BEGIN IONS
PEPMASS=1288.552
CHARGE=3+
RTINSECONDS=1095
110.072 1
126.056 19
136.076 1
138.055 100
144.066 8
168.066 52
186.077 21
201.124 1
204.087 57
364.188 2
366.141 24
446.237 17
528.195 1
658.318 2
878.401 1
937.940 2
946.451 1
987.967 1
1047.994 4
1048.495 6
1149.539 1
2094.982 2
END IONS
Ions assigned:
110.072 → imm(H)
136.076 → imm(Y)
138.055 → oxonium HexNAc fragment
144.066 → oxonium HexNAc fragment
168.066 → oxonium HexNAc-2H2O
186.077 → oxonium HexNAc-H2O
201.124 → b2
204.087 → oxonium HexNAc
364.188 → b3
366.141 → oxonium HexHexNAc
446.237 → y4
528.195 → oxonium Hex2HexNAc
658.318 → y6
878.401 → y8
946.451 → Y0²⁺
1047.994 → Y1²⁺
1048.495 → Y1²⁺ M+1
1149.539 → Y2²⁺
2094.982 → Y1
Peptide call: TVYVHANQTGYPDPSSR plus an N-glycan near 1972 Da; its composition is open
Chance of being right: 90%
Neutral mass: 3862.634 Da

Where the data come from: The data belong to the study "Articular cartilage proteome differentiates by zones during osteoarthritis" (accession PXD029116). Organism(s): Homo sapiens. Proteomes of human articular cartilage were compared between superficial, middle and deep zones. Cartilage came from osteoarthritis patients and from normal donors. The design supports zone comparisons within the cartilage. Experimental condition: material: articular cartilage; extract: deep zone. Proteins were digested with trypsin. Acquisition instrument: Q Exactive.